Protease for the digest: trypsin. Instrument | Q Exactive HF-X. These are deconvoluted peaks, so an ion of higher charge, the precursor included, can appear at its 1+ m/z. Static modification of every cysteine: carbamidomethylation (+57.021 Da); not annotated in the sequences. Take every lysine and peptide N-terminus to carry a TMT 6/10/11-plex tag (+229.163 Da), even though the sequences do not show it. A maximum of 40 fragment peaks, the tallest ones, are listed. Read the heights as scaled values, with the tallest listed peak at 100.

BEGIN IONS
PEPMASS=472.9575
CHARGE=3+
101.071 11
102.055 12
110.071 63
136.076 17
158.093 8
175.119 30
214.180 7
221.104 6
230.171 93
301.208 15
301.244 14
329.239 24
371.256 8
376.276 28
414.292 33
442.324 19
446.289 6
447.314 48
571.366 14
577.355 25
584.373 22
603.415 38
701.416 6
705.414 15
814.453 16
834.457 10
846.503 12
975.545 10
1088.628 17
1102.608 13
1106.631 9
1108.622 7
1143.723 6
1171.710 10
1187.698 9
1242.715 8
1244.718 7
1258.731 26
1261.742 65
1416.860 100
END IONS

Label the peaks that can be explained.
101.071: imm Q
102.055: imm E
158.093: y1-NH3
175.119: y1
230.171: intact tag
301.244: a1
329.239: b1
442.324: b2
571.366: b3
577.355: b6-H2O++
603.415: y3
701.416: y4-NH3
814.453: b5
846.503: y5
975.545: y6
1088.628: y7
1143.723: a6
1171.710: b6
1416.860: precursor

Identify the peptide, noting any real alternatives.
{"VLEQDKAR": "secure, 99%"}